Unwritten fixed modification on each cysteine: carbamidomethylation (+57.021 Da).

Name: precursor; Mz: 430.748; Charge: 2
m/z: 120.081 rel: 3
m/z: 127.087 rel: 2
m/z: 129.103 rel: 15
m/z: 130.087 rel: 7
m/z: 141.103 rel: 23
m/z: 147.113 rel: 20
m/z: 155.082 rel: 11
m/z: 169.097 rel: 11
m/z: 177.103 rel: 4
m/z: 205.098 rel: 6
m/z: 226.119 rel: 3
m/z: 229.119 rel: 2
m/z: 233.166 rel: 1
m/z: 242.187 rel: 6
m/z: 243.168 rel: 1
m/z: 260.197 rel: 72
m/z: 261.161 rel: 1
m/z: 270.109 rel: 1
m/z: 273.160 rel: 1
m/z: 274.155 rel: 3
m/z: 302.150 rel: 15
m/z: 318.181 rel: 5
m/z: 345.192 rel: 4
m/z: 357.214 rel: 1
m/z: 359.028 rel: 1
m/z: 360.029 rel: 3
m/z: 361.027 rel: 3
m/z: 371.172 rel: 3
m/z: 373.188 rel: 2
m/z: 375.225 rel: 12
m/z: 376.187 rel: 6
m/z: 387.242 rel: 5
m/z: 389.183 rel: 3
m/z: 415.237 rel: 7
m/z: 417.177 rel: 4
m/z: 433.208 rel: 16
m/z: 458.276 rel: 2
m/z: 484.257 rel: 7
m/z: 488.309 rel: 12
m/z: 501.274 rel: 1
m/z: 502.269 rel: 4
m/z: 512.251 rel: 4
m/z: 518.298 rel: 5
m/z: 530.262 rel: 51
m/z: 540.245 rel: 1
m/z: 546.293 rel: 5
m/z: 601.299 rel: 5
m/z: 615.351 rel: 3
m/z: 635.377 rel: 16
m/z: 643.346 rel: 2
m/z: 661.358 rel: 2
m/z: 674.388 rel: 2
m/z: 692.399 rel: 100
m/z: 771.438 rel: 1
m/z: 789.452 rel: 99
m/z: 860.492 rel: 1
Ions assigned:
147.113  y1 +K
260.197  y2 +L
375.225  y3 +D
488.309  y4 +L
635.377  y5 +F
692.399  y6 +G
789.452  y7 +P
169.097  b2 +AP
226.119  b3 +G
373.188  b4 +F
601.299  b6 +LD
129.103  y1-H2O
130.087  y1-NH3
242.187  y2-H2O
243.168  y2-NH3
357.214  y3-H2O
674.388  y6-H2O
771.438  y7-H2O
141.103  a2
345.192  a4
860.492  prec
127.087  int(PG-CO)
155.082  int(PG)
177.103  int(GF-CO)
205.098  int(GF)
229.119  int(LD)
233.166  int(FL-CO)
261.161  int(FL)
302.150  int(PGF)
318.181  int(GFL)
376.187  int(FLD)
415.237  int(PGFL)
433.208  int(GFLD)
530.262  int(PGFLD)
643.346  int(PGFLDL)
120.081  immonium F
Match: APGFLDLK
Est. probability: 99%
Lower-ranked matches: -
Elemental formula: C41H65N9O11
Calculated monoisotopic mass: 859.4804 Da
Bond coverage: 7 of 7
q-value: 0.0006
Residues whose order the peaks leave open: none

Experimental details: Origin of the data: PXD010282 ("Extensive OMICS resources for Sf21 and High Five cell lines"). Species in the dataset: Spodoptera frugiperda and Trichoplusia ni. Recorded for this sample: strain: High Five; material: cells; extract: tryptic peptides, high pH reversed-phase prefractionated; method: MaxQuant Andromeda peak list, HCD FTMS. Digestion: trypsin. Note that fragments of known charge are reported as if singly charged.